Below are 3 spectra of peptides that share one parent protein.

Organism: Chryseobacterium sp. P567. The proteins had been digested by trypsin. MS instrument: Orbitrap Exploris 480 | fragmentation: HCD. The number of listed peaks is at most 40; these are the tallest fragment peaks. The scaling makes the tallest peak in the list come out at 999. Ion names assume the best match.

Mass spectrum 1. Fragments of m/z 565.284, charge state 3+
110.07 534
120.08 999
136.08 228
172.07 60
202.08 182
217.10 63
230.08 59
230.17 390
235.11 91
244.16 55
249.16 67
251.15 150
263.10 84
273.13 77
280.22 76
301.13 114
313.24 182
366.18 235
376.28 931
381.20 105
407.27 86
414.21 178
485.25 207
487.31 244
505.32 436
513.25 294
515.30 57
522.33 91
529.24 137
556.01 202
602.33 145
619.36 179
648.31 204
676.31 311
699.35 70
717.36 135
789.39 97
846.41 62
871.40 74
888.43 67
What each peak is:
376.28  y1+ +K[+229.1629]
505.32  y2+ +E
619.36  y3+ +N
263.10  b2+ +FD
513.25  b4+ +LH
676.31  b5+ +Y
789.39  b6+ +I
846.41  b7+ +G
487.31  y2-H2O+
244.16  y2-H2O++
602.33  y3-NH3+
717.36  y4-NH3+
888.43  y6-NH3+
529.24  b9-H2O++
235.11  a2+
485.25  a4+
648.31  a5+
172.07  int. GN
230.08  int. ND
251.15  int. LH
273.13  int. HY-CO
301.13  int. HY
366.18  int. DLH
414.21  int. LHY
110.07  H immonium
120.08  F immonium
136.08  Y immonium
230.17  cleaved tag
Candidate peptides: {"FDLHYIGNDNEK[+229.1629]": 0.99}

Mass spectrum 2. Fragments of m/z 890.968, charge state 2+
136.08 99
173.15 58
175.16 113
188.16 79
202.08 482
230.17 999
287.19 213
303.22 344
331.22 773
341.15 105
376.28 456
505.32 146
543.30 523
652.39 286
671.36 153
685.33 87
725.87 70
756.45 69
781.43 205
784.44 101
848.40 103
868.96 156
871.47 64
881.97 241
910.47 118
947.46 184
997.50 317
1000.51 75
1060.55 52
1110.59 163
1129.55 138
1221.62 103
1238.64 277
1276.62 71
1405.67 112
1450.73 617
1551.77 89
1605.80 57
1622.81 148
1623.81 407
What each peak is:
376.28  y1+ +K[+229.1629]
505.32  y2+ +E
652.39  y3+ +F
781.43  y4+ +E
910.47  y5+ +E
997.50  y6+ +S
1110.59  y7+ +L
1238.64  y8+ +Q
1450.73  y10+ +PD
725.87  y10++
331.22  b1+ +[+229.1629]-T
543.30  b3+ +PD
671.36  b4+ +Q
784.44  b5+ +L
871.47  b6+ +S
1000.51  b7+ +E
1129.55  b8+ +E
1276.62  b9+ +F
1405.67  b10+ +E
1221.62  y8-NH3+
303.22  a1+
756.45  a5+
881.97  precursor-H2O++
341.15  int. PDQ
230.17  cleaved tag
Candidate peptides: {"[+229.1629]-TPDQLSEEFEK[+229.1629]": 0.99}

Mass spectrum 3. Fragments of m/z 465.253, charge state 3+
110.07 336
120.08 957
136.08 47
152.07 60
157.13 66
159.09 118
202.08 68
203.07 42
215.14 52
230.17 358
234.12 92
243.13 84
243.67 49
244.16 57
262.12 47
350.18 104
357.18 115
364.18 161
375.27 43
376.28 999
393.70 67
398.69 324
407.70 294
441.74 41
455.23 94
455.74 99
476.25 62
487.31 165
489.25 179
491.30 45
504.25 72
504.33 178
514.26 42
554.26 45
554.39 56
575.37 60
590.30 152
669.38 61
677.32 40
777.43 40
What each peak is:
376.28  y1+ +K[+229.1629]
504.33  y2+ +Q
575.37  y3+ +A
777.43  y5+ +SD
243.13  b2+ +LE
357.18  b3+ +N
504.25  b4+ +F
487.31  y2-NH3+
244.16  y2-NH3++
215.14  a2+
476.25  a4+
203.07  int. SD
234.12  int. NF-CO
262.12  int. NF
120.08  F immonium
230.17  cleaved tag
Candidate peptides: {"LENFLSDAQK[+229.1629]": 0.99}

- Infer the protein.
  Threonine--tRNA ligase (thrS, A0A1Z3W040, Chryseobacterium indologenes).

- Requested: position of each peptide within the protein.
  LENFLSDAQK (275-284), TPDQLSEEFEK (390-400), FDLHYIGNDNEK (498-509).

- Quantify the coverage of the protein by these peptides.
  The sequence coverage is 33 of 639 residues, equal to 5%.